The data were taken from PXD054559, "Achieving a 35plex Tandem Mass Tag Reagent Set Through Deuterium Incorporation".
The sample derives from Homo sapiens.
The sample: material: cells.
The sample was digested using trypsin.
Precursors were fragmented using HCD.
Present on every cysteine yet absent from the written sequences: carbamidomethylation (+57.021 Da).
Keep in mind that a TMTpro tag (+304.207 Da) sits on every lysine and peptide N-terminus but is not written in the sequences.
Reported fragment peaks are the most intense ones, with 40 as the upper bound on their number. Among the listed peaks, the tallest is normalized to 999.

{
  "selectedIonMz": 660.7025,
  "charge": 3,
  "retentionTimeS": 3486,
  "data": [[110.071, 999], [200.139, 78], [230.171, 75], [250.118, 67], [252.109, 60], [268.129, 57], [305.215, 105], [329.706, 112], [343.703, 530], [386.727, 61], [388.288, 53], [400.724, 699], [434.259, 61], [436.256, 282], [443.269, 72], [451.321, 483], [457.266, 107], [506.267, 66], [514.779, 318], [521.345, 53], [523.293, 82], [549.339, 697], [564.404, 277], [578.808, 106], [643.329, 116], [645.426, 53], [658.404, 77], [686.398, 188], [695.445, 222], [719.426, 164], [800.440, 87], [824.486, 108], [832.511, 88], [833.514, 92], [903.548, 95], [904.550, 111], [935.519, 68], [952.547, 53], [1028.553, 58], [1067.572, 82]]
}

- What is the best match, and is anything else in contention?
  - MLHNIDQEMLK (0.99)

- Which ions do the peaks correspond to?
  y1: 451.32
y2: 564.40
y3: 695.45
y4: 824.49
y5: 952.55
y6: 1067.57
b1: 436.26
b2: 549.34
b3: 686.40
b3++: 343.70
b4: 800.44
b4++: 400.72
b5++: 457.27
b6: 1028.55
b6++: 514.78
b7++: 578.81
b8++: 643.33
y5-NH3: 935.52
b6-NH3++: 506.27
a2: 521.35
a3: 658.40
int HN: 252.11
immonium H: 110.07
tag ion: 305.22